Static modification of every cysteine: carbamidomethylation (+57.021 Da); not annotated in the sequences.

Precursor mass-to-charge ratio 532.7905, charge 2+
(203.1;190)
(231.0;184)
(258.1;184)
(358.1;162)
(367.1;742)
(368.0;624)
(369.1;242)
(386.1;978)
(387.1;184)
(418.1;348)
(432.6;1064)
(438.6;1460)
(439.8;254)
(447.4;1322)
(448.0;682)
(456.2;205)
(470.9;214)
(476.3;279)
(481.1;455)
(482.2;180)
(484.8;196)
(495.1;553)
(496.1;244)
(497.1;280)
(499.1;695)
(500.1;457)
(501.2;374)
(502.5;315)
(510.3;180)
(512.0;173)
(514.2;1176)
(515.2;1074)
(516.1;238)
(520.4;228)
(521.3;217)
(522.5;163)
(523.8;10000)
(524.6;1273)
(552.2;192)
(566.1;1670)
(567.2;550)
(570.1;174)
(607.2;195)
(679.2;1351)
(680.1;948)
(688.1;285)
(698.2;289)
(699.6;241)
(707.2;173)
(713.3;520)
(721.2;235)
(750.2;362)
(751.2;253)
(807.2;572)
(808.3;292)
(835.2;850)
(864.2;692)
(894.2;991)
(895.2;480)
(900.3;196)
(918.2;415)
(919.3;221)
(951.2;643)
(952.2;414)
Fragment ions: 367.1 = y3, 495.1 = y4, 566.1 = y5, 679.2 = y6, 750.2 = y7, 807.2 = y8, 894.2 = y9, 447.4 = y9(2+), 951.2 = y10, 386.1 = b5, 499.1 = b6, 570.1 = b7, 698.2 = b8, 918.2 = b10, 438.6 = y9-H2O(2+), 481.1 = b6-H2O, 523.8 = prec-H2O(2+), 387.1 = b5 M+1, 482.2 = b6-H2O M+1, 496.1 = y4 M+1, 567.2 = y5 M+1, 808.3 = y8 M+1, 895.2 = y9 M+1, 919.3 = b10 M+1, 952.2 = y10 M+1
Peptide: LGSGALAQGYK
Probability: 99%
Close rivals: nothing close
Molecular formula: C47H77N13O15 | Calculated monoisotopic mass: 1063.5662 Da | Explained intensity: 62% | Backbone bonds with an ion: 9 of 10 | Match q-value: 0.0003 | Species: Ceratopteris richardii | Observed mass: 1063.566 Da | Residues whose order the peaks leave open: G9-Y10

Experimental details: Derived from Ceratopteris richardii. Experimental condition: run type: fraction series; material: frond extract; extract: native extract, size exclusion chromatography. The peptides come from proteins digested with trypsin. Tandem mass spectra were obtained on Orbitrap Fusion. Fragment tolerance: 0.5 m/z.